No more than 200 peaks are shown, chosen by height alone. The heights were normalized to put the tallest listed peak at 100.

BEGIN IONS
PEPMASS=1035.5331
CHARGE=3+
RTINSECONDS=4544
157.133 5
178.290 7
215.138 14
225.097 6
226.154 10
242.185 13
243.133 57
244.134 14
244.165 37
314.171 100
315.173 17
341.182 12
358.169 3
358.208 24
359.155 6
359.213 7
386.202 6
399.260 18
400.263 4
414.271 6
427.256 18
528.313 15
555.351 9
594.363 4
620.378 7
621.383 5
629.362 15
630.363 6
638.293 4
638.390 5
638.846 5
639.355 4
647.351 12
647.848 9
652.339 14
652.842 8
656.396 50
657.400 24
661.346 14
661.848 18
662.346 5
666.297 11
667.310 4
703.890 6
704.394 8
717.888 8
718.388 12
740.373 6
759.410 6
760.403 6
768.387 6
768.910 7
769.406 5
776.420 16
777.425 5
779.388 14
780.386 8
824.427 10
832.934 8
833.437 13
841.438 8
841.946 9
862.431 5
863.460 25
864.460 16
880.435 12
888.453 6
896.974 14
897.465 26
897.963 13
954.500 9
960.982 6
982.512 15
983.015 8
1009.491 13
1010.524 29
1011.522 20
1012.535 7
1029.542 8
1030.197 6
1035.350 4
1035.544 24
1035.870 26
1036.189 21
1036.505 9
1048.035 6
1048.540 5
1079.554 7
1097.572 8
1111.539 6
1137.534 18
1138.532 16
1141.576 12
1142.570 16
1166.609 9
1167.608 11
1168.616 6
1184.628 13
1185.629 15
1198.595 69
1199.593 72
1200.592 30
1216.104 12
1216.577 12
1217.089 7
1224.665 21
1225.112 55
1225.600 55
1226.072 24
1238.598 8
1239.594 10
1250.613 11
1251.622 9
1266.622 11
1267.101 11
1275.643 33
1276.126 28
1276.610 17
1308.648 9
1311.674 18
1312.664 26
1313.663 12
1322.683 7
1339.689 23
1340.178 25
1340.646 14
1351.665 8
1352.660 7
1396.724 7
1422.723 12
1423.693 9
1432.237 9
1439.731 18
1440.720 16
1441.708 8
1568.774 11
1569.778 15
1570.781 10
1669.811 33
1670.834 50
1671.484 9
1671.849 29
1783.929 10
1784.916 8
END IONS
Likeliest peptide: LEALKTPGTWSHITEQ[Deamidated]IGMFSFTGLNPK [30%]
Precursor neutral mass: 3103.577 Da
Annotation: a2+ 215.14, internal SH 225.10, y2-H2O+ 226.15, internal LK 242.19, b2+ 243.13, b2+ isotope 244.13, y2+ 244.17, b3+ 314.17, b3+ isotope 315.17, y3-NH3+ 341.18, y3+ 358.21, y3+ isotope 359.21, internal TGLN 386.20, a4+ 399.26, a4+ isotope 400.26, internal ALKT 414.27, b4+ 427.26, y5+ 528.31, b5+ 555.35, y6+ 629.36, y6+ isotope 630.36, b6-H2O+ 638.39, b12-H2O++ 652.34, b12-H2O++ isotope 652.84, b6+ 656.40, b6+ isotope 657.40, b12++ 661.35, b12++ isotope 661.85, b12++ 2nd isotope 662.35, internal PGTWSH 666.30, b13++ 717.89, b13++ isotope 718.39, y7-NH3+ 759.41, y7+ 776.42, y7+ isotope 777.43, b15-NH3++ 824.43, b15++ 832.93, b15++ isotope 833.44, y8+ 863.46, y8+ isotope 864.46, b16-H2O++ 888.45, b16++ 897.47, b16++ isotope 897.96, y17++ 960.98, b18++ 982.51, b18++ isotope 983.02, y9+ 1010.52, y9+ isotope 1011.52, precursor-H2O+++ 1029.54, b19++ 1048.04, b19++ isotope 1048.54, y10+ 1141.58, y10+ isotope 1142.57, b11-H2O+ 1166.61, b11-NH3+ 1167.61, b11-NH3+ isotope 1168.62, b11+ 1184.63, b11+ isotope 1185.63, y11+ 1198.60, y11+ isotope 1199.59, y11+ 2nd isotope 1200.59, y22-H2O++ 1216.10, y22-NH3++ 1216.58, y22-NH3++ isotope 1217.09, y22++ 1225.11, b22++ 1238.60, y23-H2O++ 1266.62, y23-NH3++ 1267.10, y23++ 1275.64, b24-H2O++ 1308.65, y12+ 1311.67, y24++ 1339.69, y13-H2O+ 1422.72, y13-NH3+ 1423.69, y14+ 1569.78, y14+ isotope 1570.78, y15+ 1670.83, y15+ isotope 1671.85, y16+ 1783.93

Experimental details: The sample originates from Mus musculus. Recorded for this sample: material: tibialis anterior muscle (pooled); extract: diGly (K-ε-GG) ubiquitin remnant peptide enrichment. The protease here was trypsin. Instrument: Orbitrap Fusion Lumos; fragmentation: HCD.